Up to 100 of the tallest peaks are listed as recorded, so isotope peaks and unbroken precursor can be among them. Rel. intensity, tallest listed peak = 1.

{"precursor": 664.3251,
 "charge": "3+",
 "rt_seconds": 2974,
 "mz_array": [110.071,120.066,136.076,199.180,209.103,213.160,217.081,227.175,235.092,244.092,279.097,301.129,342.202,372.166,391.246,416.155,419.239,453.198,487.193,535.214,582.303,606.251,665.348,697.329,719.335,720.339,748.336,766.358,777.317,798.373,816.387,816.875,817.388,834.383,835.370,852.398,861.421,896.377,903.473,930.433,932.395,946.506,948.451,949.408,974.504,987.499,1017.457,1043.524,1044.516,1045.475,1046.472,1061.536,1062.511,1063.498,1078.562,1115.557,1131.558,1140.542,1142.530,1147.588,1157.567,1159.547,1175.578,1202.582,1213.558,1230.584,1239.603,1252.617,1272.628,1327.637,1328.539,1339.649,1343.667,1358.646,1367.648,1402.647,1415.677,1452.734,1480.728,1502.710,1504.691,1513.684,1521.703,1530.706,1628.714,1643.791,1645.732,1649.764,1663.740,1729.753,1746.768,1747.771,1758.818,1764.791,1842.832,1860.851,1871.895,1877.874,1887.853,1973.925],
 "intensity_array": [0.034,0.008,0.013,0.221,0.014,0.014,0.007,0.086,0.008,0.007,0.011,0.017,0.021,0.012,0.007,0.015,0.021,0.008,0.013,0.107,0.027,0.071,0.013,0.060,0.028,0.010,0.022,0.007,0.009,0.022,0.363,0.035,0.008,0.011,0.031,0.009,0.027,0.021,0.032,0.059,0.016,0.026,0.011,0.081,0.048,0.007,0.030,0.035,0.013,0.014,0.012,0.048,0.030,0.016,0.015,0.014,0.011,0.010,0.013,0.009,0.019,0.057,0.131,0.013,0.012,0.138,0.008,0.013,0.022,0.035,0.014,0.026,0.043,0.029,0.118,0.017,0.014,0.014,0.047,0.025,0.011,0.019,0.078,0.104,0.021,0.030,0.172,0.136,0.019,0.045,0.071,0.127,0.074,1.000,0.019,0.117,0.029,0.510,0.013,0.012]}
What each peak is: imm(H) 110.071, y1+ 120.066, imm(Y) 136.076, a2+ 199.180, AH internal 209.103, y2-H2O+ 217.081, b2+ 227.175, y2+ 235.092, DQ internal 244.092, YD internal 279.097, HY internal 301.129, b3+ 342.202, AHY internal 372.166, HYD internal 416.155, PLAH internal 419.239, AHYD internal 487.193, y4+ 535.214, PLAHY internal 582.303, y5+ 606.251, PLAHYD internal 697.329, y6+ 719.335, y6+ 13C 720.339, y7-H2O+ 798.373, y7+ 816.387, y14-NH3++ 816.875, y7+ 13C 817.388, b7+ 903.473, y8+ 930.433, a8+ 946.506, b8+ 974.504, y9+ 1017.457, b9-H2O+ 1043.524, b9+ 1061.536, a10+ 1147.588, b10-H2O+ 1157.567, b10+ 1175.578, b11+ 1272.628, y12+ 1358.646, y13-NH3+ 1504.691, y13+ 1521.703, y14+ 1649.764, y15-H2O+ 1746.768, y15-NH3+ 1747.771, y15+ 1764.791, y16-NH3+ 1860.851, b16+ 1871.895, y16+ 1877.874
Shortlist:
1. ILDQYRNASNPLAHYDT (prob. 99%)
Mods: none
Theoretical neutral mass: 1989.9545 Da
Precursor mass error: -0.5 ppm
Share of listed intensity explained: 71%
Bonds covered: 14 of 16
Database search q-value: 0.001
Source protein: Cystathionine beta-synthase (CBS, P35520)
Residues: 219-235
Protein's organism: Homo sapiens
Observed mass: 1989.953 Da

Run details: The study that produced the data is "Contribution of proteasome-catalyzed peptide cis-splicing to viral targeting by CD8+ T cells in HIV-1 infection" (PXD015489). Sample source (organism): Homo sapiens. Recorded for this sample: strain: C8166; material: T cell line cells; treatment: uninfected; extract: HLA class I-bound peptides (W6/32 immunoprecipitation). Keep in mind that nobody digested this sample with a protease before measuring it. The instrument was Orbitrap Fusion Lumos.